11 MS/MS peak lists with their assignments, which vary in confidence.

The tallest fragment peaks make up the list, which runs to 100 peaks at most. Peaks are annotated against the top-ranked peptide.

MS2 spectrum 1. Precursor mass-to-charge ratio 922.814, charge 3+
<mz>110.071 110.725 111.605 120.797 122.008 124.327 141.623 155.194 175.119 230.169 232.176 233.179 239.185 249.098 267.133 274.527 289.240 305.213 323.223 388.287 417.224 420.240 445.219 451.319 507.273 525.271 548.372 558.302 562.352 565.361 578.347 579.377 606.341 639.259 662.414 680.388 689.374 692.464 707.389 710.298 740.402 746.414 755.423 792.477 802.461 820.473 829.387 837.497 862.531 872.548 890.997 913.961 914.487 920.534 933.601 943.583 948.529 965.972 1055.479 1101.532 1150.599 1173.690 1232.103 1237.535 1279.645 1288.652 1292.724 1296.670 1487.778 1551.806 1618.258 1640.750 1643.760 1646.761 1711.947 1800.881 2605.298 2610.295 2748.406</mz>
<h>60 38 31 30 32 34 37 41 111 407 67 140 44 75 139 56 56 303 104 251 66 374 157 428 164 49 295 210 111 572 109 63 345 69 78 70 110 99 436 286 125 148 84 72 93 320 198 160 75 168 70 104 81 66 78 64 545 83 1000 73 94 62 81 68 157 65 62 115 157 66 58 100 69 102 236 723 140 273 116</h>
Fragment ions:
- 1055.48: y7
- 1800.88: y10-H2O
- 565.36: y3
- 948.53: b6
- 707.39: b4
- 451.32: y1
- 420.24: b1
- 606.34: b3
- 820.47: b5
- 305.21: whole tag
- 1711.95: b9
- 829.39: y5
- 507.27: b2
- 1279.65: b8
- 1487.78: y8
- 562.35: internal EK[+304.2071]
- 689.37: b4-H2O
- 578.35: a3
- 1150.60: b7
- 802.46: b5-H2O
- 1101.53: b13++
- 792.48: a5
- 680.39: y4
- 920.53: a6
Leading candidate: [+304.2071]-DSVTLQW[+15.9949]EK[+304.2071]PEC[+45.9877]DGGK[+304.2071] - low, 40%
Precursor neutral mass: 2765.420 Da

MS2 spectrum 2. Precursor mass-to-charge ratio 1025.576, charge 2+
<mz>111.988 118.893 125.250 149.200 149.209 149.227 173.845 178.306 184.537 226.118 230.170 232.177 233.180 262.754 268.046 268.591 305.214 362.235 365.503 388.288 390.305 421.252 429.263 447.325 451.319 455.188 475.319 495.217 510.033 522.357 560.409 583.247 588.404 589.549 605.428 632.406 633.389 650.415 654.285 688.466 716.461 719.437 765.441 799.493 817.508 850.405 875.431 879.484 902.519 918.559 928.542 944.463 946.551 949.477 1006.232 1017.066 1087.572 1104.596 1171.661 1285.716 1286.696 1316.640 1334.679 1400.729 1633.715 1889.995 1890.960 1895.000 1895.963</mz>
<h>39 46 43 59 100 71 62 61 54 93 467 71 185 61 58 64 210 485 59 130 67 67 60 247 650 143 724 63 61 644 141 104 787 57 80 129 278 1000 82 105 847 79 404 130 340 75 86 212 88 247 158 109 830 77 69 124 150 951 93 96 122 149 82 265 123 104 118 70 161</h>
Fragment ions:
- 650.42: y3
- 1104.60: y7
- 716.46: b4
- 946.55: b6
- 588.40: b3
- 475.32: b2
- 451.32: y1
- 522.36: y2
- 362.24: b1
- 765.44: y4
- 817.51: b5
- 633.39: y3-NH3
- 1400.73: b10
- 447.33: a2
- 918.56: a6
- 879.48: y5
- 305.21: whole tag
- 928.54: b6-H2O
- 1087.57: y7-NH3
- 455.19: internal PQNN[+0.9840]
- 560.41: a3
- 799.49: b5-H2O
- 632.41: y3-H2O
- 1017.07: prec-NH3++
- 688.47: a4
- 583.25: internal PQNN[+0.9840]Q
- 1285.72: b9
- 1171.66: b8
- 226.12: internal PQ
- 654.29: internal PQNN[+0.9840]QA
- 1334.68: y9
Leading candidate: [+304.2071]-GLLQTEPQNN[+0.9840]QAK[+304.2071] - high, 99%
Taxon: Mus musculus | Precursor neutral mass: 2049.137 Da

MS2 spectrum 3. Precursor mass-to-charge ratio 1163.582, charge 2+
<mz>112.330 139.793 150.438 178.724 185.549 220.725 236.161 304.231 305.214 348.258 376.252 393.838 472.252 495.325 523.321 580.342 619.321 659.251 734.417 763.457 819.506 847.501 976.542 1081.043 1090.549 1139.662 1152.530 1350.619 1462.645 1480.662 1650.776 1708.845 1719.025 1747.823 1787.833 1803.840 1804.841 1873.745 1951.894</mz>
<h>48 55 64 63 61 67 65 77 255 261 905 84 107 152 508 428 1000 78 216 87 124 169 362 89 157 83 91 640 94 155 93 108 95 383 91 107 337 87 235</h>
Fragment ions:
- 619.32: y5
- 376.25: b1
- 1350.62: y12
- 523.32: b2
- 580.34: b3
- 976.54: b7
- 348.26: a1
- 305.21: whole tag
- 734.42: b5
- 847.50: b6
- 495.33: a2
- 819.51: a6
- 1803.84: y17
- 1462.65: y13-NH3
- 1081.04: b18++
Leading candidate: [+304.2071]-AFGPGLEPTGC[+45.9877]IVDRPAEF - fairly high, 90%
Taxon: Mus musculus | Precursor neutral mass: 2325.149 Da

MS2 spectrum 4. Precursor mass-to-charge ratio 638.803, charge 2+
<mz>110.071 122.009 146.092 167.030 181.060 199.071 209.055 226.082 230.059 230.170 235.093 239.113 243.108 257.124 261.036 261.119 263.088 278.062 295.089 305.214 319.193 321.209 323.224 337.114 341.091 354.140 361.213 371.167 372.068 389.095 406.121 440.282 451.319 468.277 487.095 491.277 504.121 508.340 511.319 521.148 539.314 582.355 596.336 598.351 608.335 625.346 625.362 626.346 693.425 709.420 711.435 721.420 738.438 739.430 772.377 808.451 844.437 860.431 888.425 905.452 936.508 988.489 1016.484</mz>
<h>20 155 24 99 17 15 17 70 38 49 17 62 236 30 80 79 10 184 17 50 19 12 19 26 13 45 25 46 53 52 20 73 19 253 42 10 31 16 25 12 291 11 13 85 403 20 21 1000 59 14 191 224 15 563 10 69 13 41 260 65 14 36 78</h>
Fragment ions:
- 626.35: b3
- 739.43: b4
- 608.34: b3-H2O
- 539.31: b2
- 888.43: b5
- 468.28: b1
- 243.11: y2-H2O
- 721.42: b4-H2O
- 711.44: a4
- 278.06: internal C[+45.9877]Q
- 598.35: a3
- 261.12: y2
- 1016.48: b6
- 440.28: a1
- 305.21: whole tag
- 371.17: y3-H2O
- 860.43: a5
- 988.49: a6
- 257.12: internal QQ
- 511.32: a2
- 406.12: internal C[+45.9877]QQ
- 235.09: internal IC[+45.9877]-CO
- 521.15: y4-NH3
- 263.09: internal IC[+45.9877]
Leading candidate: [+304.2071]-YASIC[+45.9877]QQN - medium, 80%
Precursor neutral mass: 1275.591 Da

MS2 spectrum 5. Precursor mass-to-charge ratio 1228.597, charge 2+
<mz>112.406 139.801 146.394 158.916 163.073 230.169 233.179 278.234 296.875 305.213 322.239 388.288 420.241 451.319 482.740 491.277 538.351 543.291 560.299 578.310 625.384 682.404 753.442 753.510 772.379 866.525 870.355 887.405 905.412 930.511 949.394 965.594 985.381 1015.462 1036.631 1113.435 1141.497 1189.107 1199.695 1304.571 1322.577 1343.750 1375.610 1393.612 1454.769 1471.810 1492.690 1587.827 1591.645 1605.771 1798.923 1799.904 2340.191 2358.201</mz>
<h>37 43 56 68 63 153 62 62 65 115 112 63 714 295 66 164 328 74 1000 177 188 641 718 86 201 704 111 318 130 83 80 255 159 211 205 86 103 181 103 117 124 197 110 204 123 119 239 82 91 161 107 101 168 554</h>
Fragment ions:
- 560.30: b3-H3PO4
- 753.44: y5
- 420.24: b1
- 866.53: y6
- 682.40: y4
- 538.35: y2
- 887.41: b6-H3PO4
- 451.32: y1
- 965.59: y7
- 1492.69: b12-H3PO4
- 1015.46: b7-H3PO4
- 1036.63: y8
- 1393.61: b11-H3PO4
- 772.38: b5-H3PO4
- 1343.75: y11
- 625.38: y3
- 491.28: b2
- 1605.77: b13-H3PO4
- 985.38: b6
- 1322.58: b10-H3PO4
- 1454.77: y12-NH3
- 1471.81: y12
- 305.21: whole tag
- 870.36: b5
- 1798.92: y15
- 1199.70: y9
- 1113.44: b7
Leading candidate: [+304.2071]-DAS[+79.9663]PDDQGSYAVIAGSSK[+304.2071] - high, 98%
Taxon: Mus musculus | Precursor neutral mass: 2455.179 Da

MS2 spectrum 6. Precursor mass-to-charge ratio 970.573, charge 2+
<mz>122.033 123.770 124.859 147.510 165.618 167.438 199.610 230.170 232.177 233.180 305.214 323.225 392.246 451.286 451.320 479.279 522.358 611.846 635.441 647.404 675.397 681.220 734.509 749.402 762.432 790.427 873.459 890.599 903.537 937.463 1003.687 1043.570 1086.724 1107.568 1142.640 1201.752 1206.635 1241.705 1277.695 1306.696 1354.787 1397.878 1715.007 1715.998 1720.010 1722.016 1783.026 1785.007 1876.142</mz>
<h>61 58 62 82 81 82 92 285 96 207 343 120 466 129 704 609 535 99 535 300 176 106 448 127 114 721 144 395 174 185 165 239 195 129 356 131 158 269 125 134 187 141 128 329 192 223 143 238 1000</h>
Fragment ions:
- 790.43: b5
- 451.32: y1
- 479.28: b2
- 522.36: y2
- 635.44: y3
- 392.25: b1
- 734.51: y4
- 890.60: y6
- 1142.64: b9-CH4SO
- 305.21: whole tag
- 647.40: a4
- 1241.71: b10-CH4SO
- 1043.57: b8-CH4SO
- 1086.72: y8-CH4SO
- 1354.79: b11-CH4SO
- 937.46: b6
- 675.40: b4
- 1003.69: y7
- 1206.64: b9
- 873.46: b6-CH4SO
- 1397.88: y11-CH4SO
- 1201.75: y9-CH4SO
- 451.29: a2
- 1107.57: b8
- 762.43: a5
Leading candidate: [+304.2071]-SSPVDM[+15.9949]LGVVLAK[+304.2071] - high, 99%
Taxon: Mus musculus | Precursor neutral mass: 1939.131 Da | Cleavage: one end was not made by the enzyme

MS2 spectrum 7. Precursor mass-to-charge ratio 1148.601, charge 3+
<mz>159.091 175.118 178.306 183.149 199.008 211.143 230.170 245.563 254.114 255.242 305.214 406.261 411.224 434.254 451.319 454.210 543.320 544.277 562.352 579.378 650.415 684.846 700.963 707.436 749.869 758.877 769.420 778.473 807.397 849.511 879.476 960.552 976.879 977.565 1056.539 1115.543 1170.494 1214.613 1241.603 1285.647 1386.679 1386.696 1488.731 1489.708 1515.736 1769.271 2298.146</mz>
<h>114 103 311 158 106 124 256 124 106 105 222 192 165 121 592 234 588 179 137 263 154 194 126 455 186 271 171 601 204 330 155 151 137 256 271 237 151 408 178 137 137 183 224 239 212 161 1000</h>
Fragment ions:
- 778.47: y5
- 451.32: y1
- 543.32: b2
- 707.44: y4
- 1214.61: b7
- 849.51: y6
- 579.38: y2
- 977.57: y7
- 1115.54: b6
- 1488.73: b24-NH3++
- 305.21: whole tag
- 1515.74: b10
- 684.85: b9-H2O++
- 406.26: b1
- 1386.70: b9
- 769.42: b4
- 411.22: internal EPIA
- 183.15: internal PI-CO
- 650.42: y3
- 562.35: y2-NH3
- 1285.65: b8
- 211.14: internal PI
- 159.09: immonium W
Leading candidate: [+304.2071]-THPEW[+31.9898]QVATEPIAEWQNIQAAGAQK[+304.2071] - fairly high, 85%
Taxon: Mus musculus | Precursor neutral mass: 3442.781 Da

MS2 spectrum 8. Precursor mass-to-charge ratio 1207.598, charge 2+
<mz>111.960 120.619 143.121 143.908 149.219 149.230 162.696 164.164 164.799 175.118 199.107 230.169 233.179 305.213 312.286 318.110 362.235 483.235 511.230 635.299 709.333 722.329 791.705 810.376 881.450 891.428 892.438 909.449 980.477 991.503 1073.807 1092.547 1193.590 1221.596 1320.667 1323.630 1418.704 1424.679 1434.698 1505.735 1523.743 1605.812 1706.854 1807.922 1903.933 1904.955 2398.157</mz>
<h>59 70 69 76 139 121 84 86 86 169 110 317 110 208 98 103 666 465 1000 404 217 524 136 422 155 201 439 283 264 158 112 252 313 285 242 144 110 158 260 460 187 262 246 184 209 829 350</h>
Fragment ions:
- 511.23: b2
- 362.24: b1
- 722.33: y6
- 483.24: a2
- 1505.74: y14
- 892.44: y8
- 810.38: b5
- 635.30: y5
- 1193.59: b9
- 1221.60: y11
- 909.45: b6
- 980.48: b7
- 1434.70: y13
- 1092.55: y10
- 1320.67: y12
- 709.33: b4
- 1903.93: y18
- 305.21: whole tag
- 891.43: b6-H2O
- 175.12: y1
- 991.50: y9
- 881.45: a6
- 199.11: internal PT
Leading candidate: [+304.2071]-GC[+45.9877]PTTVANVETVAVSPTIC[+45.9877]R - fairly high, 90%
Taxon: Mus musculus | Precursor neutral mass: 2413.181 Da

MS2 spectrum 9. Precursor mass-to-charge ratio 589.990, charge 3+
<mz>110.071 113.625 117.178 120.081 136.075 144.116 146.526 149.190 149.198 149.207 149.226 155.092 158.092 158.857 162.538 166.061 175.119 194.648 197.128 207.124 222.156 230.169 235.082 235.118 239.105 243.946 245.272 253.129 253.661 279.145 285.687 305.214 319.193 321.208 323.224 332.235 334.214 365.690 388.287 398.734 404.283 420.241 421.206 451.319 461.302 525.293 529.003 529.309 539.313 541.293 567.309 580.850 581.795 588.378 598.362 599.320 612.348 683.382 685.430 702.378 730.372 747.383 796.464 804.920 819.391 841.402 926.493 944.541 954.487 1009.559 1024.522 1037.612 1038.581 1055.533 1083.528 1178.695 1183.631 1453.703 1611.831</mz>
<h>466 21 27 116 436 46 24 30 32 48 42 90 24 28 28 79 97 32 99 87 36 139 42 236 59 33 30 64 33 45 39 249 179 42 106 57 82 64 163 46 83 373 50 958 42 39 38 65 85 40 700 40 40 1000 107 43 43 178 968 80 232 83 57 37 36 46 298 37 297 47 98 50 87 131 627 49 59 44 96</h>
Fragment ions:
- 588.38: y2
- 685.43: y3
- 451.32: y1
- 567.31: b2
- 1083.53: b6
- 110.07: immonium H
- 136.08: immonium Y
- 420.24: b1
- 926.49: a5
- 954.49: b5
- 305.21: whole tag
- 235.12: internal PH
- 730.37: b3
- 1055.53: a6
- 120.08: immonium F
- 207.12: internal PH-CO
- 1038.58: y6
- 539.31: a2
- 702.38: a3
- 1183.63: y7-H2O
- 796.46: y4-H2O
- 398.73: y4-H2O++
- 841.40: b4
Leading candidate: [+304.2071]-DFYE[-18.0106]LEPHK[+304.2071] - fairly high, 90%
Precursor neutral mass: 1766.948 Da

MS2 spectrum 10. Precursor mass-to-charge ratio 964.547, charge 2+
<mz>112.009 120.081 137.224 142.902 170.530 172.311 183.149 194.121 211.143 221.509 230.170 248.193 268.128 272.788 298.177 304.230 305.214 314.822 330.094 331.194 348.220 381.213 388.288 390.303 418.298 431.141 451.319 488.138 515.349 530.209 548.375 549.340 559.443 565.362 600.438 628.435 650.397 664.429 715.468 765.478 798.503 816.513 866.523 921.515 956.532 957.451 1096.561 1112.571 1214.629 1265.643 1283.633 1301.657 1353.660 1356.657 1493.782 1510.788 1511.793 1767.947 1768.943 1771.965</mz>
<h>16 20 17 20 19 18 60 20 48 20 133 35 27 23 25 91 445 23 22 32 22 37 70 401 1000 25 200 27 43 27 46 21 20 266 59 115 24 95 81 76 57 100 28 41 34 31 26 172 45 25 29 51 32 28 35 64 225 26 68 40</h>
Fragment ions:
- 418.30: b1
- 305.21: whole tag
- 390.30: a1
- 565.36: y2
- 451.32: y1
- 1112.57: y7
- 628.44: b3
- 816.51: b5
- 664.43: y3
- 715.47: b4
- 765.48: y4
- 1510.79: y11
- 183.15: internal PI-CO
- 600.44: a3
- 798.50: b5-H2O
- 211.14: internal PI
- 515.35: b2
- 1283.63: y9-NH3
- 866.52: y5
- 298.18: internal PIS
Leading candidate: [+304.2071]-LPISTPC[+45.9877]TTVNK[+304.2071] - fairly high, 90%
Taxon: Mus musculus | Precursor neutral mass: 1927.079 Da

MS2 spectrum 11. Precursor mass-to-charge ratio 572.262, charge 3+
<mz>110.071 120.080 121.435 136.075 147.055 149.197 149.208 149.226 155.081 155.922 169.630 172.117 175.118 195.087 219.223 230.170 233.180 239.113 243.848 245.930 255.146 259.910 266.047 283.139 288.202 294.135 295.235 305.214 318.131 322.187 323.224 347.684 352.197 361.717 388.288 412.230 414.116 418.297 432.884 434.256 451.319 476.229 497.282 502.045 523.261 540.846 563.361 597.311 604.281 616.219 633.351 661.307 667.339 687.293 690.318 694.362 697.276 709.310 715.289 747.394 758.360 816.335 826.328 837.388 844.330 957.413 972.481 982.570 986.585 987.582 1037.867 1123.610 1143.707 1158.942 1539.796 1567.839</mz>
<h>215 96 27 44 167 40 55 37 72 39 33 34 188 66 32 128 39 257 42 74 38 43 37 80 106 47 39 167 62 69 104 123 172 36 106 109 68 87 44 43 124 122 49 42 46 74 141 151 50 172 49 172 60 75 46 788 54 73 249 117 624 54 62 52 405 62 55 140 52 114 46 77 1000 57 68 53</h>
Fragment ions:
- 694.36: y7-CH4SO
- 758.36: y7
- 844.33: b7
- 239.11: b2
- 715.29: b6
- 110.07: immonium H
- 175.12: y1
- 616.22: b5
- 661.31: y6
- 352.20: b3
- 597.31: y6-CH4SO
- 476.23: y4
- 412.23: y4-CH4SO
- 283.14: internal PGQ
- 687.29: a6
- 957.41: b8
- 697.28: b6-H2O
- 816.34: a7
- 604.28: y5
- 294.14: y5-NH3++
Leading candidate: THLC[+45.9877]DVEIPGQGPM[+15.9949]R - medium, 70%; alternatively THLC[+45.9877]DVEIPGQGP[+15.9949]MR - very low, 20%
Localization is not certain.
Taxon: Mus musculus | Precursor neutral mass: 1713.764 Da

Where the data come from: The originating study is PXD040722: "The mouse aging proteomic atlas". Organism of origin: Mus musculus. Proteins were cut into peptides with trypsin. Measurements were performed with Orbitrap Fusion Lumos as the instrument.